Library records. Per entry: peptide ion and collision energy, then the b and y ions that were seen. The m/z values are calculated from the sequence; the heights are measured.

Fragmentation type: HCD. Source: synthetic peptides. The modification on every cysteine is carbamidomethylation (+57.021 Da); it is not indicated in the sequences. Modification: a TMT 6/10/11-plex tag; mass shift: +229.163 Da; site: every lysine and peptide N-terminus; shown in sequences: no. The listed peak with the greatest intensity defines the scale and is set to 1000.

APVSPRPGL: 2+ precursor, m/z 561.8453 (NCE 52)
822.483 = 90 y8
725.430 = 30 y7
626.362 = 60 y6
584.361 = 220 b4
539.330 = 120 y5
497.328 = 340 b3
442.277 = 20 y4
419.261 = 20 b6^2+
398.260 = 240 b2
301.207 = 1000 b1
286.176 = 940 y3
189.123 = 60 y2
132.102 = 20 y1

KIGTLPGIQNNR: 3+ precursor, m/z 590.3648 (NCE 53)
1182.659 = 40 y11
1069.575 = 40 y10
971.665 = 50 b5
911.506 = 40 y8
858.581 = 110 b4
798.422 = 330 y7
757.534 = 150 b3
701.369 = 220 y6
644.347 = 80 y5
587.428 = 470 b1
563.373 = 200 b7^2+
534.863 = 30 b6^2+
531.263 = 210 y4
486.336 = 470 b5^2+
429.794 = 1000 b4^2+
403.205 = 210 y3
379.270 = 700 b3^2+
350.760 = 250 b2^2+
294.218 = 560 b1^2+
289.162 = 220 y2
175.119 = 840 y1

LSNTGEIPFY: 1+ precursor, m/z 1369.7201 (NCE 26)
1188.646 = 80 b9
1041.578 = 20 b8
944.525 = 1000 b7
831.441 = 400 b6
702.398 = 20 b5
645.377 = 40 b4
544.329 = 20 b3
430.286 = 10 b2
426.202 = 20 y3
343.254 = 20 b1

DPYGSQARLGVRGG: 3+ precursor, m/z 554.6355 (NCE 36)
877.425 = 20 b6
749.367 = 40 b5
687.372 = 60 b11^2+
662.335 = 110 b4
659.355 = 1000 y13^2+
637.838 = 40 b10^2+
610.828 = 20 y12^2+
605.313 = 80 b3
558.336 = 160 y6
552.785 = 80 b8^2+
529.297 = 40 y11^2+
500.786 = 20 y10^2+
457.270 = 10 y9^2+
445.252 = 140 y5
442.250 = 110 b2
393.241 = 20 y8^2+
388.230 = 20 y4
357.722 = 10 y7^2+
345.197 = 600 b1
289.162 = 90 y3
133.061 = 50 y2

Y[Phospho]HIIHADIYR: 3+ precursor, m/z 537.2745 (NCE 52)
887.473 = 30 y7
836.427 = 30 b4
774.389 = 50 y6
723.343 = 100 b3
637.330 = 190 y5
610.259 = 760 b2
566.293 = 100 y4
473.200 = 1000 b1
451.266 = 410 y3
387.698 = 30 y6^2+
362.175 = 10 b3^2+
338.182 = 100 y2
305.633 = 270 b2^2+
175.119 = 540 y1

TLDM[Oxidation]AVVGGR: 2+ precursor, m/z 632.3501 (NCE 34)
876.470 = 60 b6
820.398 = 30 y8
777.401 = 80 b5
706.364 = 200 b4
705.371 = 140 y7
559.329 = 1000 b3
558.336 = 180 y6
487.299 = 50 y5
444.302 = 140 b2
388.230 = 110 y4
331.218 = 380 b1
289.162 = 140 y3
232.140 = 60 y2
175.119 = 470 y1

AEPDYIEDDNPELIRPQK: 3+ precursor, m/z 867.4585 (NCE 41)
1682.891 = 70 y12
1617.712 = 20 b12
1553.849 = 70 y11
1438.822 = 80 y10
1391.616 = 70 b10
1323.795 = 130 y9
1277.573 = 120 b9
1209.752 = 230 y8
1162.547 = 80 b8
1112.699 = 40 y7
1086.063 = 70 y16^2+
1047.520 = 70 b7
983.656 = 110 y6
980.023 = 60 y14^2+
918.477 = 180 b6
898.491 = 30 y13^2+
870.572 = 80 y5
841.949 = 50 y12^2+
805.393 = 490 b5
757.488 = 100 y4
719.914 = 130 y10^2+
662.401 = 390 y9^2+
642.330 = 1000 b4
605.379 = 280 y8^2+
601.387 = 900 y3
527.303 = 30 b3
504.334 = 130 y2
492.332 = 170 y6^2+
435.790 = 30 y5^2+
430.250 = 990 b2
379.248 = 30 y4^2+
376.276 = 520 y1
301.207 = 820 b1

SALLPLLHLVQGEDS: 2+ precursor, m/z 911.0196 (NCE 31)
1286.840 = 30 b10
1207.632 = 40 y11
1187.771 = 40 b9
1074.687 = 70 b8
997.495 = 20 y9
937.628 = 250 b7
884.411 = 80 y8
858.498 = 200 b14^2+
824.544 = 130 b6
800.985 = 160 b13^2+
747.352 = 40 y7
736.464 = 90 b12^2+
711.460 = 10 b5
707.953 = 330 b11^2+
643.924 = 490 b10^2+
634.268 = 70 y6
614.407 = 390 b4
594.389 = 800 b9^2+
537.847 = 1000 b8^2+
535.199 = 130 y5
501.323 = 140 b3
407.141 = 20 y4
388.239 = 40 b2
317.202 = 30 b1
221.077 = 20 y2

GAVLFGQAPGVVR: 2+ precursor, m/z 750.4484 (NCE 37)
1226.709 = 80 b11
1213.705 = 130 y12
1142.668 = 260 y11
1127.641 = 80 b10
1070.620 = 10 b9
1043.600 = 540 y10
973.567 = 510 b8
930.516 = 550 y9
902.530 = 580 b7
783.447 = 470 y8
774.471 = 280 b6
726.426 = 80 y7
717.450 = 420 b5
598.367 = 190 y6
570.381 = 960 b4
527.330 = 430 y5
457.297 = 1000 b3
373.256 = 30 y3
358.229 = 880 b2
287.192 = 330 b1
274.187 = 90 y2
175.119 = 720 y1

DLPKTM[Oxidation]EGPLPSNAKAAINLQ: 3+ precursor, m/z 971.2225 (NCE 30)
1622.943 = 30 y14
1565.921 = 30 y13
1556.876 = 30 b10
1468.869 = 10 y12
1383.296 = 10 b20^2+
1355.784 = 340 y11
1346.739 = 90 b8
1326.754 = 30 b19^2+
1289.718 = 20 b7
1284.235 = 40 y20^2+
1269.732 = 50 b18^2+
1258.732 = 40 y10
1227.693 = 70 y19^2+
1213.190 = 40 b17^2+
1177.672 = 40 b16^2+
1171.700 = 50 y9
1160.675 = 20 b6
1142.153 = 30 b15^2+
1057.657 = 60 y8
1013.640 = 20 b5
986.620 = 70 y7
963.524 = 40 b14^2+
928.005 = 50 b13^2+
912.592 = 40 b4
870.984 = 30 b12^2+
827.468 = 20 b11^2+
811.975 = 20 y14^2+
783.464 = 50 y13^2+
778.942 = 1000 b10^2+
722.400 = 160 b9^2+
678.396 = 320 y11^2+
673.873 = 410 b8^2+
645.362 = 510 b7^2+
629.362 = 20 y6
586.353 = 60 y9^2+
580.841 = 130 b6^2+
558.325 = 30 y5
555.334 = 30 b3
507.323 = 160 b5^2+
487.287 = 50 y4
458.281 = 430 b2
456.800 = 150 b4^2+
374.203 = 110 y3
345.197 = 700 b1
260.160 = 220 y2
147.076 = 340 y1

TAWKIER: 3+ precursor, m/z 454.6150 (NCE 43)
594.363 = 60 b6^2+
588.334 = 100 b3
529.842 = 40 b5^2+
516.314 = 60 y6^2+
480.795 = 50 y5^2+
473.300 = 410 b4^2+
417.246 = 70 y3
402.255 = 260 b2
387.755 = 30 y4^2+
331.218 = 190 b1
304.162 = 80 y2
175.119 = 1000 y1